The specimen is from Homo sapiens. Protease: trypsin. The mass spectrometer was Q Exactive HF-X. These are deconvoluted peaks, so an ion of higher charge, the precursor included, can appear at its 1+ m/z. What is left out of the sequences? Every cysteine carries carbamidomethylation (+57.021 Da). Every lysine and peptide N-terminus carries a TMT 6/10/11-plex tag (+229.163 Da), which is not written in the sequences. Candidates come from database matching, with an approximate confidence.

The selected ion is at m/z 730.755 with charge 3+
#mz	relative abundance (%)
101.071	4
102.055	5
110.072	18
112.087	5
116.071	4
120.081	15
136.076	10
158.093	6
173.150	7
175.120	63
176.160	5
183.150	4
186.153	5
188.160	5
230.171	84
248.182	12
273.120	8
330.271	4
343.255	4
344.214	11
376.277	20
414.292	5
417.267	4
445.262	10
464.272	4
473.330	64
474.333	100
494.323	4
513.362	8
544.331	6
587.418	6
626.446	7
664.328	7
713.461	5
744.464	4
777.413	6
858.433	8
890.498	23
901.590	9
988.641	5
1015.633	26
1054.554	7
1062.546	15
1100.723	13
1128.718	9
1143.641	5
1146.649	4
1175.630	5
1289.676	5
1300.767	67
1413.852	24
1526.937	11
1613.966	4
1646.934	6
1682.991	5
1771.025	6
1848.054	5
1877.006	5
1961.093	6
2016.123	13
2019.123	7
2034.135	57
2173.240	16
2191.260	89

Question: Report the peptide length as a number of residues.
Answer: Peptide length = 16 residues.

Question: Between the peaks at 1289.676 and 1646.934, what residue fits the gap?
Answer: The spacing comes out at 357.258. That corresponds to lysine (K) with a TMT 6/10/11-plex tag, residue mass 357.258.

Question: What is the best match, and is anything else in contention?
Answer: NTVKNIGDLLSSSIDR (99%)

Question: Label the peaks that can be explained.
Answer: 112.087 imm(R-NH3), 158.093 y1-NH3, 175.120 y1, 230.171 whole tag, 273.120 y2-NH3, 344.214 b1, 417.267 a2, 445.262 b2, 544.331 b3, 664.328 y6, 777.413 y7, 890.498 y8, 901.590 b4, 1015.633 b5, 1062.546 y10, 1100.723 a6, 1128.718 b6, 1175.630 y11, 1289.676 y12, 1300.767 b8, 1413.852 b9, 1526.937 b10, 1613.966 b11, 1646.934 y13, 1682.991 b12-H2O

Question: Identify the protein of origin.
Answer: Inhibitor of nuclear factor kappa-B kinase-interacting protein (IKBIP, Q70UQ0), residues 209 to 224.

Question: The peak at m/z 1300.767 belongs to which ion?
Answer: m/z 1300.767 = b8; the first 8 residues (NTVKNIGD), charge 1+.